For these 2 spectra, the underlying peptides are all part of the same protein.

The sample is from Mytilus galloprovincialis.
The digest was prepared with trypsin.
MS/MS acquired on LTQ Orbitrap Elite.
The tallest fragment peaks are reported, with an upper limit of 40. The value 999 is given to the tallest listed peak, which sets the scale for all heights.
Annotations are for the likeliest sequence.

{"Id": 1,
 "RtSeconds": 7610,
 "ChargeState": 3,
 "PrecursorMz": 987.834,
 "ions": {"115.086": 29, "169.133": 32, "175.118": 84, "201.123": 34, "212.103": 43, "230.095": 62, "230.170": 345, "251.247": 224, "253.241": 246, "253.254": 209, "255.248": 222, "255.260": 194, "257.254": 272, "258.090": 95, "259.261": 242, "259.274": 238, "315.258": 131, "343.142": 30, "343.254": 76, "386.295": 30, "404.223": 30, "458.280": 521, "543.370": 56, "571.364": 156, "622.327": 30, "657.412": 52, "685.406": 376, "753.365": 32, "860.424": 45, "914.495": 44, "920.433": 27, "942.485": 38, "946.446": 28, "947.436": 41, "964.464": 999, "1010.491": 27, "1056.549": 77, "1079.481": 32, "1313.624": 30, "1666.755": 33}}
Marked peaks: 175.118 = y1+ +R; 404.223 = y4+ +GTA; 622.327 = y6+ +FA; 753.365 = y7+ +M; 964.464 = y9+ +PN; 1079.481 = y10+ +D; 343.254 = b1+ +[+229.1629]-I; 458.280 = b2+ +D; 571.364 = b3+ +I; 685.406 = b4+ +N; 942.485 = b6+ +PC[+57.0215]; 946.446 = y9-H2O+; 947.436 = y9-NH3+; 860.424 = y14-NH3++; 315.258 = a1+; 543.370 = a3+; 657.412 = a4+; 914.495 = a6+; 212.103 = internal NP; 230.095 = internal PC[+57.0215]-CO; 258.090 = internal PC[+57.0215]; 343.142 = internal PNM; 230.170 = intact tag
Ranking:
1. [+229.1629]-IDINPC[+57.0215]PVSEGNK[+229.1629]DPNMFAGTAR	99%

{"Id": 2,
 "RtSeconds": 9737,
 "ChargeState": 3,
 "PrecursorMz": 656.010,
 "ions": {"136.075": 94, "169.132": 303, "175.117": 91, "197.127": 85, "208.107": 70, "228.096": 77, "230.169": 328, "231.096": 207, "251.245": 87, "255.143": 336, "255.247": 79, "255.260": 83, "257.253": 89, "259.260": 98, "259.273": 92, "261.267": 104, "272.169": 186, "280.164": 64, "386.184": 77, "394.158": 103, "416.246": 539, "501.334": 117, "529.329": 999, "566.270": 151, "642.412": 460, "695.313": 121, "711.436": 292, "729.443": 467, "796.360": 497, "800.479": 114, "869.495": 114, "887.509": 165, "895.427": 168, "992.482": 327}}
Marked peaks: 175.117 = y1+ +R; 272.169 = y2+ +P; 566.270 = y4+ +YM; 695.313 = y5+ +E; 796.360 = y6+ +T; 895.427 = y7+ +V; 992.482 = y8+ +P; 416.246 = b1+ +[+229.1629]-W; 529.329 = b2+ +I; 642.412 = b3+ +I; 729.443 = b4+ +S; 800.479 = b5+ +A; 887.509 = b6+ +S; 255.143 = y2-NH3+; 386.184 = y3-NH3+; 711.436 = b4-H2O+; 869.495 = b6-H2O+; 501.334 = a2+; 169.132 = internal PV-CO; 197.127 = internal PV; 231.096 = internal TE; 394.158 = internal TEY; 136.075 = imm. Y; 230.169 = intact tag
Ranking:
1. [+229.1629]-WIISASSPVTEYMPR	99%

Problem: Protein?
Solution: GPR158/179 extracellular domain-containing protein (MGAL_10B008143, A0A8B6F1F9).

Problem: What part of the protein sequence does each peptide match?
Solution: WIISASSPVTEYMPR (293-307), IDINPCPVSEGNKDPNMFAGTAR (332-354).

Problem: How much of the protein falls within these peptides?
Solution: 38 of 879 amino acid residues (4%).